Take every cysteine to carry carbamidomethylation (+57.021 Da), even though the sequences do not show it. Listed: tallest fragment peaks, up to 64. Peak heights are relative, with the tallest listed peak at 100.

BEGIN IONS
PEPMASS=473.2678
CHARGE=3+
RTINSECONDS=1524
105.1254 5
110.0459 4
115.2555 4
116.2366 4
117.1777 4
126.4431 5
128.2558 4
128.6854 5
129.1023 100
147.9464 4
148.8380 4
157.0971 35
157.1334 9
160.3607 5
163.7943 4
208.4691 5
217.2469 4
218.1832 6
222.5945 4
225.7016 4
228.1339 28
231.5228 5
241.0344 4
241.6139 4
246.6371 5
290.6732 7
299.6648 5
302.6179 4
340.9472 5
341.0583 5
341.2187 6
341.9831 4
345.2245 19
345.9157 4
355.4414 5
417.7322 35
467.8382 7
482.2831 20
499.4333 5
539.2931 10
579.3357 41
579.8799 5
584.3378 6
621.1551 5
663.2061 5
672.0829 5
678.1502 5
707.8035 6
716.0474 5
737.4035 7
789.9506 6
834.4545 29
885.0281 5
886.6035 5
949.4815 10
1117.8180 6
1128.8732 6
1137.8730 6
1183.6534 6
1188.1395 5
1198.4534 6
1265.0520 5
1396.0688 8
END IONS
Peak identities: 345.22 -> y(3) | 482.28 -> y(4) | 579.34 -> y(5) | 737.40 -> y(7) | 834.45 -> y(8) | 417.73 -> y(8)(2+) | 949.48 -> y(9) | 539.29 -> y(10)(2+) | 157.10 -> b(2) | 228.13 -> b(3) | 341.22 -> b(4) | 584.34 -> b(6) | 129.10 -> a(2)
Proposed peptide: GVAIKDPSAPHGLR
ID confidence: 99%
Mods: none
Error: -1.5 ppm
Share of listed intensity explained: 57%
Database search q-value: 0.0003
Order not fixed by the main ion series: G1-V2, S8-A9, G12-R14

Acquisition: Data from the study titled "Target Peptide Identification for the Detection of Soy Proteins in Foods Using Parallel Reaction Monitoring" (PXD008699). The biological source of the sample is Glycine max. The proteins were cleaved with trypsin. The measurements used Q Exactive as the mass spectrometer and HCD for fragmentation.